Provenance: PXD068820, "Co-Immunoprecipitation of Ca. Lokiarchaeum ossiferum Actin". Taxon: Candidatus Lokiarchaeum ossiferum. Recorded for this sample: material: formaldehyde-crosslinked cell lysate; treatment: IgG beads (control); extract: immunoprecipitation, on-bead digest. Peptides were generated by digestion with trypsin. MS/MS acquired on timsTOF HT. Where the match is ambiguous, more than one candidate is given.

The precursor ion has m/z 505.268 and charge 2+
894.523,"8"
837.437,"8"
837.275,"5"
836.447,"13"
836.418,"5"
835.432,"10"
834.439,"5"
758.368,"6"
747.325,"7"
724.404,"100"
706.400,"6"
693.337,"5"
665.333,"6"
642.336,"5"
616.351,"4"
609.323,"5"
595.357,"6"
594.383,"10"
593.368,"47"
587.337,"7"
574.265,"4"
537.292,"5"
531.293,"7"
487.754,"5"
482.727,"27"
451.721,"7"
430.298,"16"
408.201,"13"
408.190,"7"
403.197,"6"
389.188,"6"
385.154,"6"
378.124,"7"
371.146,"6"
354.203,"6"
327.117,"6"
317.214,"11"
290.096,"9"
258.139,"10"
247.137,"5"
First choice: N(+0.98)GLMYILGK
Probability correct: 95%
Elemental formula: C46H76N10O13S | Matched intensity: 45% | Bonds covered: 5 of 8 | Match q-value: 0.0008 | Taxon: Candidatus Lokiarchaeum | Precursor neutral mass: 1008.521 Da
Annotation:
894.523,"8" <y8>
837.437,"8" <n/a>
837.275,"5" <n/a>
836.447,"13" <n/a>
836.418,"5" <n/a>
835.432,"10" <n/a>
834.439,"5" <n/a>
758.368,"6" <n/a>
747.325,"7" <n/a>
724.404,"100" <y6>
706.400,"6" <n/a>
693.337,"5" <b6>
665.333,"6" <a6>
642.336,"5" <n/a>
616.351,"4" <n/a>
609.323,"5" <n/a>
595.357,"6" <n/a>
594.383,"10" <n/a>
593.368,"47" <y5>
587.337,"7" <n/a>
574.265,"4" <n/a>
537.292,"5" <n/a>
531.293,"7" <n/a>
487.754,"5" <n/a>
482.727,"27" <n/a>
451.721,"7" <n/a>
430.298,"16" <y4>
408.201,"13" <n/a>
408.190,"7" <n/a>
403.197,"6" <n/a>
389.188,"6" <n/a>
385.154,"6" <n/a>
378.124,"7" <n/a>
371.146,"6" <n/a>
354.203,"6" <n/a>
327.117,"6" <n/a>
317.214,"11" <y3>
290.096,"9" <n/a>
258.139,"10" <n/a>
247.137,"5" <n/a>